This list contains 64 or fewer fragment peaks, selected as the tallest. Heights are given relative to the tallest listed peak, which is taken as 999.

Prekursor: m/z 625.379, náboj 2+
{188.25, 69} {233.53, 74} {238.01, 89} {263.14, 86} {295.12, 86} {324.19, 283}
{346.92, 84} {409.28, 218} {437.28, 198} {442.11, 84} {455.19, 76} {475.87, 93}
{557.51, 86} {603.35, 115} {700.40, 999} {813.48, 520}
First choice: (pyro)-QVLILPTVLDR
Reliability: highly likely, 90%
Modified residues: cyclisation to pyroglutamate on the N-terminus | Explained intensity: 74% | Cleavages seen: 4 of 10 | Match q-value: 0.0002 | Organism: Chlorobaculum tepidum | Observed mass: 1248.743 Da
Peaks accounted for:
{188.25, 69}(unassigned) {233.53, 74}(unassigned) {238.01, 89}(unassigned) {263.14, 86}(unassigned) {295.12, 86}(unassigned) {324.19, 283}(b3)
{346.92, 84}(unassigned) {409.28, 218}(a4) {437.28, 198}(b4) {442.11, 84}(unassigned) {455.19, 76}(unassigned) {475.87, 93}(unassigned)
{557.51, 86}(unassigned) {603.35, 115}(y5) {700.40, 999}(y6) {813.48, 520}(y7)

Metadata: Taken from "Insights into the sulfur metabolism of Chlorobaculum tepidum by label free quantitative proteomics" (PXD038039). The sample comes from Chlorobaculum tepidum TLS. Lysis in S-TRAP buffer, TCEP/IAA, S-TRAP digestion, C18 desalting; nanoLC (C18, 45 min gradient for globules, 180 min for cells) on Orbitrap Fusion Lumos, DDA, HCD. Recorded for this sample: material: extracellular sulfur globules; time: 40 hours post incubation. Protease for the digest: trypsin. These are HCD spectra.